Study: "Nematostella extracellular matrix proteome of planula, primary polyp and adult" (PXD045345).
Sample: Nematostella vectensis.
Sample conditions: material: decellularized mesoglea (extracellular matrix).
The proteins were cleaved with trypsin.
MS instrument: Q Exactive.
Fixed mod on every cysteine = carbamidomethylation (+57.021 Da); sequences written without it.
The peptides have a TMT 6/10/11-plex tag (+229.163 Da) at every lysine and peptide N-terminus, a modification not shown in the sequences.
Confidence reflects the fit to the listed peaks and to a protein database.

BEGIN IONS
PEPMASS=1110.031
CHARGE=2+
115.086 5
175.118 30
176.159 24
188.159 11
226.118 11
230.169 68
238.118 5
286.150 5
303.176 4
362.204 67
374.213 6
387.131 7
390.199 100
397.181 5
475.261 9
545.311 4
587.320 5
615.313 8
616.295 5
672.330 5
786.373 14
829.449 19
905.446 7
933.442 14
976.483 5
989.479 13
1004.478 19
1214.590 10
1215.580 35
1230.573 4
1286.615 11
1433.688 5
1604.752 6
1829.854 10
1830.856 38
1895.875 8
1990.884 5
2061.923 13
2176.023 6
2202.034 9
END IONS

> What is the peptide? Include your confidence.
1. CPQGNFAPQ(+0.98)CPGTVTAQR (98%)

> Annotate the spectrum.
175.118 [y1]; 226.118 [int. PQ]; 230.169 [intact tag]; 286.150 [y2-NH3]; 303.176 [y2]; 362.204 [a1]; 374.213 [y3]; 387.131 [int. PQ(+0.98)C]; 390.199 [b1]; 397.181 [int. PQGN]; 475.261 [y4]; 587.320 [a3]; 615.313 [b3]; 672.330 [b4]; 786.373 [b5]; 829.449 [y8]; 905.446 [a6]; 933.442 [b6]; 976.483 [a7]; 989.479 [y9]; 1004.478 [b7]; 1215.580 [y11]; 1230.573 [b9]; 1286.615 [y12]; 1433.688 [y13]; 1604.752 [y15]; 1829.854 [y17]

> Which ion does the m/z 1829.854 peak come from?
m/z 1829.854 represents y17, namely the last 17 residues (PQGNFAPQCPGTVTAQR), charge 1+.

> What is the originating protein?
EGF-like domain-containing protein (NEMVEDRAFT_v1g24372, A7SBY7), residues 47 to 64.

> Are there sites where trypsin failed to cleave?
Count: 0.

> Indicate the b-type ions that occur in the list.
b1, b3, b4, b5, b6, b7 and b9.